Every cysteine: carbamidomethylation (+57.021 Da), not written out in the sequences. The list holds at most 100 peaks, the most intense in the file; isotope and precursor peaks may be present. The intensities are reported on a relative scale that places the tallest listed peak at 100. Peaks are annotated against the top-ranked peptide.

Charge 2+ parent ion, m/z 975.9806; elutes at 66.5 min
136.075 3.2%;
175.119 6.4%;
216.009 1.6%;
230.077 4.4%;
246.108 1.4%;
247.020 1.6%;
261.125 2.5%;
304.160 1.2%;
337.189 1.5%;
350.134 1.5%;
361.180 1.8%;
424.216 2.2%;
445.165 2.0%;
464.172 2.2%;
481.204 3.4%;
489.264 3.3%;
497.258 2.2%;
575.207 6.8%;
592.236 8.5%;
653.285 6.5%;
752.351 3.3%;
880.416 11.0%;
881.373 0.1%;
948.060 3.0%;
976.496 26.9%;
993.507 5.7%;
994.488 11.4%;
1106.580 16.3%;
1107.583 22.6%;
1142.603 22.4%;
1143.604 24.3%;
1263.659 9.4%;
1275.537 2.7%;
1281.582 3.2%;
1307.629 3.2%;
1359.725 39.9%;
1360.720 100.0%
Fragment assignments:
y1: 175.119
y2: 304.160
y3: 361.180
y5: 653.285
y6: 752.351
y7: 880.416
y8: 993.507
y8++: 497.258
y9: 1106.580
y12: 1359.725
b3: 350.134
b4: 464.172
b5: 592.236
b5-NH3: 575.207
SDNQ internal: 445.165
imm(Y): 136.075
ID: FSDNQPGVLIQVYEGER (99%)
Mods: none | Theoretical neutral mass: 1949.9483 Da | Precursor mass error: -0.8 ppm | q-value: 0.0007 | Protein: Heat shock protein 70 (SMACR_08900, A0A8S8ZGZ7) | Residues: 430-446 | Protein's organism: Sordaria macrospora | Precursor neutral mass: 1949.947 Da | Cleavage: one end was not made by the enzyme | Stretches of unproven order: F1-D3, P6-V8, Y13-E14

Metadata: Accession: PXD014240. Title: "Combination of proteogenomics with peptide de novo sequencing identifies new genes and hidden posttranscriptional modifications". The biological material was derived from Sordaria macrospora. Protease: trypsin.